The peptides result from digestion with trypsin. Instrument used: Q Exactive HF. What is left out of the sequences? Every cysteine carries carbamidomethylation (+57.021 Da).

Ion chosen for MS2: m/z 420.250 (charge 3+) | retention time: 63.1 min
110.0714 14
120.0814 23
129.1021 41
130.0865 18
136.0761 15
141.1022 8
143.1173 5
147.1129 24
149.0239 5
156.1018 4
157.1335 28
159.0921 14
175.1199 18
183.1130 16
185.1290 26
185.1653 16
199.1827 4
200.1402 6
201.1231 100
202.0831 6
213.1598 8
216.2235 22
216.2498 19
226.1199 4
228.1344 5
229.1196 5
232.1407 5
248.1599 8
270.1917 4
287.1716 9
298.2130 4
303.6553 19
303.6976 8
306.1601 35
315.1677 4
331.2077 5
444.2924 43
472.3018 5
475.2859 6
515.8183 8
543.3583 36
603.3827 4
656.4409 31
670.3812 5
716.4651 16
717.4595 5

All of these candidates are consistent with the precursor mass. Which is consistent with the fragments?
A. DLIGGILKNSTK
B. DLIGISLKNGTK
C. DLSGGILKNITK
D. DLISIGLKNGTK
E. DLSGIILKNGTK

Option: C; peptide: DLSGGILKNITK. Totals of matched b and y ions: 4 for A, 4 for B, 8 for C, 4 for D and 5 for E.

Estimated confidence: near certain, 99%
Peaks accounted for: 201.1231 (a2), 129.1021 (y1-H2O), 147.1129 (y1), 130.0865 (y1-NH3), 716.4651 (y6), 515.8183 (y10++), 248.1599 (y2), 475.2859 (y4), 202.0831 (int SGG), 229.1196 (b2), 228.1344 (int GGI), 472.3018 (y9++), 603.3827 (y5), 315.1677 (int LSGG)